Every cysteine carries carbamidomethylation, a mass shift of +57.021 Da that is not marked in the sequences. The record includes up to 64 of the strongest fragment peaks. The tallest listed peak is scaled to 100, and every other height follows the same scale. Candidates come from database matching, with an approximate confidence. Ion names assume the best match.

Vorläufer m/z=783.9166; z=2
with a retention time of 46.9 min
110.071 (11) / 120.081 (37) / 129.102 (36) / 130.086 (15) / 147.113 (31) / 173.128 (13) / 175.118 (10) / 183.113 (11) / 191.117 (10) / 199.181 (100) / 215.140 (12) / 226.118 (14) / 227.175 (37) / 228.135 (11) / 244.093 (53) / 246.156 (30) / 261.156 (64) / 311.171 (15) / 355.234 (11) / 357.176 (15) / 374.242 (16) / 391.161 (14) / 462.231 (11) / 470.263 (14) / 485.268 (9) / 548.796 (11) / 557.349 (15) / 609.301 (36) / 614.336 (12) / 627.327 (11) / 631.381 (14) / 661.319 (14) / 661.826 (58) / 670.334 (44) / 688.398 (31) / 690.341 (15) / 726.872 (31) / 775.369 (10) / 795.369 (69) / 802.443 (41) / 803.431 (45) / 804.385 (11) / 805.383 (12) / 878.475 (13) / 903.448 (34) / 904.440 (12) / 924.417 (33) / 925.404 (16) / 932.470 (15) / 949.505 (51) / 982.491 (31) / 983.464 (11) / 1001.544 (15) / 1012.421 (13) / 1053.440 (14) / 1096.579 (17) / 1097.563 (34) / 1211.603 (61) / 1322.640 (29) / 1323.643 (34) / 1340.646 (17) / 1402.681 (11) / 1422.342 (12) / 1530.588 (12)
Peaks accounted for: 147.11 (y1 +K) | 261.16 (y2 +N) | 374.24 (y3 +L) | 631.38 (y5 +KE) | 688.40 (y6 +G) | 802.44 (y7 +N) | 949.51 (y8 +F) | 1096.58 (y9 +F) | 548.80 (y9 2+) | 1211.60 (y10 +D) | 670.33 (y11 2+ +Q) | 726.87 (y12 2+ +L) | 227.18 (b2 +LL) | 355.23 (b3 +Q) | 470.26 (b4 +D) | 129.10 (y1-H2O) | 130.09 (y1-NH3) | 485.27 (y4-H2O) | 932.47 (y8-NH3) | 1322.64 (y11-NH3) | 661.32 (y11-H2O 2+) | 661.83 (y11-NH3 2+) | 1402.68 (b12-NH3) | 199.18 (a2) | 228.14 (int(LN)) | 244.09 (int(QD)) | 357.18 (int(LQD)) | 391.16 (int(QDF)) | 120.08 (Imm-F) | 1323.64 (y11-NH3 13C)
Peptide call: LLQDFFNGKELNK selected as M+1
Probability correct: 90%
Alternatives: n/a
Monoisotopic mass: 1564.8249 Da | Matched intensity: 59% | Bond coverage: 11 of 12 | Neutral mass: 1565.819 Da (M+1 peak)

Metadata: Organism of origin: Homo sapiens. Proteins were subjected to digestion with trypsin. Dissociation method: HCD.